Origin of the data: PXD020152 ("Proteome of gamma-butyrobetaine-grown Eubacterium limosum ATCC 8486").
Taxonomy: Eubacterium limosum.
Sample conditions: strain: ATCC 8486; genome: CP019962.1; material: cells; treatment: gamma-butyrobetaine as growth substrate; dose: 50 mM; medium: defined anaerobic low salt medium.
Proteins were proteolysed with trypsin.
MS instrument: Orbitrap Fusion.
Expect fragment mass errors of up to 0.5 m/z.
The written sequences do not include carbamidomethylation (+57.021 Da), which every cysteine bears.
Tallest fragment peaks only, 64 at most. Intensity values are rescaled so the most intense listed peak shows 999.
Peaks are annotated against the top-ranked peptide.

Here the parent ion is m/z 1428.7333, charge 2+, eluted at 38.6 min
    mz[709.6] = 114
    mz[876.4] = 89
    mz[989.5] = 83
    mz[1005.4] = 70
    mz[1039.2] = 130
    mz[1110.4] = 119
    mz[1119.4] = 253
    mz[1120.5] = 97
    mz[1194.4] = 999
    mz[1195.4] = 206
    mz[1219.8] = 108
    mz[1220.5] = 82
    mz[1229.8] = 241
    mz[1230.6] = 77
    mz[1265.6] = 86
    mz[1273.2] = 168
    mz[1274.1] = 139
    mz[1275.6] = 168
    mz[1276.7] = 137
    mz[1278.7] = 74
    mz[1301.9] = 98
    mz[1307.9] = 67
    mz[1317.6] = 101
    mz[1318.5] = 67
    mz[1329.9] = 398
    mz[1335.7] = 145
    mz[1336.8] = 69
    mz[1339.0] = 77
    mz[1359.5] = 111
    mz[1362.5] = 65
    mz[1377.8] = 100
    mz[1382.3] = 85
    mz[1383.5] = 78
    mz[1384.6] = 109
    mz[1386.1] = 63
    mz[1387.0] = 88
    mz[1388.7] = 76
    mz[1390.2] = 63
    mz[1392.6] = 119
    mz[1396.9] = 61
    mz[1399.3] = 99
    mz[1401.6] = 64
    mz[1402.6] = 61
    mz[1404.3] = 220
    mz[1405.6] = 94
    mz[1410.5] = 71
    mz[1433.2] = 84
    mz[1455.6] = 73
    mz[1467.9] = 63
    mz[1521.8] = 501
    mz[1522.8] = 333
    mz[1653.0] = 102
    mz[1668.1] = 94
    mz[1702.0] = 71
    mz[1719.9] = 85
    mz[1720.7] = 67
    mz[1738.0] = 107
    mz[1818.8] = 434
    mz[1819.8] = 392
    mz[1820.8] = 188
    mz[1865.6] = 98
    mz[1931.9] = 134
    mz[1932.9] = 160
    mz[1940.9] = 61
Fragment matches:
mz,ion
876.4,y(8)+
1005.4,y(9)+ +E
1119.4,y(10)+ +N
1275.6,y(12)+ +GV
1521.8,y(14)+ +VF
1818.8,y(17)+ +PTV
1931.9,y(18)+ +L
1194.4,y(23)++
1229.8,y(24)++ +A
1273.2,y(25)++ +S
1329.9,y(26)++ +I
1335.7,b(14)+
1738.0,b(18)+
1405.6,y(13)-NH3+
1317.6,b(14)-H2O+
1719.9,b(18)-H2O+
1120.5,y(10)+ iso1
1276.7,y(12)+ iso1
1336.8,b(14)+ iso1
1522.8,y(14)+ iso1
1819.8,y(17)+ iso1
1932.9,y(18)+ iso1
Putative peptide: VVISAPAGN[+0.9840]DLPTVVFGVNEDVLTADDK
Confidence in the match: favoured, 75%
Other candidates: none of these - outside chance, 25%